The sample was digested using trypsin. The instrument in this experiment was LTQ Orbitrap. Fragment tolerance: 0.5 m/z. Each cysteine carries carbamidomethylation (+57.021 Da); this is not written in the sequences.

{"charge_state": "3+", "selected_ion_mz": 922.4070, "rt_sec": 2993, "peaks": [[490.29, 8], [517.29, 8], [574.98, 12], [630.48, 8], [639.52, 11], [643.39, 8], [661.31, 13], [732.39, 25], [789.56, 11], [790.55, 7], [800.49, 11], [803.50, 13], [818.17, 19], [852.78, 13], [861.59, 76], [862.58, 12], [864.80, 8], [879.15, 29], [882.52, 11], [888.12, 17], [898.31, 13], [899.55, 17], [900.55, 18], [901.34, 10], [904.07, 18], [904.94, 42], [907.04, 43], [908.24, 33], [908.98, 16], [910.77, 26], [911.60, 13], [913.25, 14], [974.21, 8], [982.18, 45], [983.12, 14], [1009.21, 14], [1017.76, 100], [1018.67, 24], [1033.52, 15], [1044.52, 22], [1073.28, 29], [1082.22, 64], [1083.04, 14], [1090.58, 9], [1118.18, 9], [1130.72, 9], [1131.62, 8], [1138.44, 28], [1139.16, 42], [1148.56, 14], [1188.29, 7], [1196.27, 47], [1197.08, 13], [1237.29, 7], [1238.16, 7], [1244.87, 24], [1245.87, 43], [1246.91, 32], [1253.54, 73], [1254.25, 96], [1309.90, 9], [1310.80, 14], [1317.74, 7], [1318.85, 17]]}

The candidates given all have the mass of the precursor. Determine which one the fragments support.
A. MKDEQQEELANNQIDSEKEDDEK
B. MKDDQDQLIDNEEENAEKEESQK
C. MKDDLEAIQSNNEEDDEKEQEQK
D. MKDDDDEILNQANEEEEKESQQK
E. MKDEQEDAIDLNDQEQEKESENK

Answer C: MKDDLEAIQSNNEEDDEKEQEQK. The matched b and y ions number 11 for A, 13 for B, 23 for C, 7 for D and 7 for E.

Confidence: 99%
Fragment matches: 490.29 = b(4); 517.29 = y(8) 2+; 574.98 = y(9) 2+ or y(14) 3+; 639.52 = y(10) 2+; 643.39 = y(5)-H2O; 661.31 = y(5); 732.39 = b(6); 789.56 = y(6); 790.55 = y(6) isotope; 800.49 = b(14)-H2O 2+; 803.50 = b(7); 818.17 = y(13) 2+; 861.59 = y(14) 2+; 899.55 = b(8)-NH3; 900.55 = y(7)-H2O; 982.18 = y(16) 2+; 1017.76 = y(17) 2+; 1033.52 = y(8); 1044.52 = b(9); 1082.22 = y(18) 2+; 1138.44 = y(19) 2+; 1148.56 = y(9); 1196.27 = y(20) 2+; 1237.29 = b(21)-H2O 2+; 1245.87 = b(21) 2+ or b(11); 1253.54 = y(21) 2+; 1317.74 = y(22) 2+